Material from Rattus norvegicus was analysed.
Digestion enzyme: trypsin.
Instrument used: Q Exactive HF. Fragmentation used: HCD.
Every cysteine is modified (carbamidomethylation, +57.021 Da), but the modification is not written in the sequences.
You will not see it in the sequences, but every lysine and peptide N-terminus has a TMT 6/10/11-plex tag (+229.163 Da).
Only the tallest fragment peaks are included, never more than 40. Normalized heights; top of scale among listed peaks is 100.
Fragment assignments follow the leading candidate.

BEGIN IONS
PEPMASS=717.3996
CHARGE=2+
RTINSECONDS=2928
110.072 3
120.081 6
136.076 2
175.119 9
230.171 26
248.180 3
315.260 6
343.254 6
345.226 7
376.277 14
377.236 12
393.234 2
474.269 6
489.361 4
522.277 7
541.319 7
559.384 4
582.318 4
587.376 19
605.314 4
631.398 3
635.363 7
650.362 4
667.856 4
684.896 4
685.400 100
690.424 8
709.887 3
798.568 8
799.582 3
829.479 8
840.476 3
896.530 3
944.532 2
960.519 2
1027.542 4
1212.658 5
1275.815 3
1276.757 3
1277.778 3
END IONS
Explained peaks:
- 175.119: y1
- 345.226: y3
- 474.269: y4
- 829.479: y7
- 343.254: b1
- 605.314: b3
- 960.519: b6
- 1027.542: y9-CH4SO
- 541.319: b3-CH4SO
- 896.530: b6-CH4SO
- 315.260: a1
- 685.400: parent-CH4SO²⁺
- 230.171: intact tag
Top candidate: LM[Oxidation]DLLEEGLR (90%)
Modifications: oxidation on M2
Theoretical neutral mass: 1432.7799 Da
Precursor mass error: +3.3 ppm
Explained intensity: 57%
Cleavages seen: 5 of 9
From protein: Arginine--tRNA ligase, cytoplasmic (Rars1, P40329)
Location: 462-471
Taxon: Rattus norvegicus
Measured neutral mass: 1432.785 Da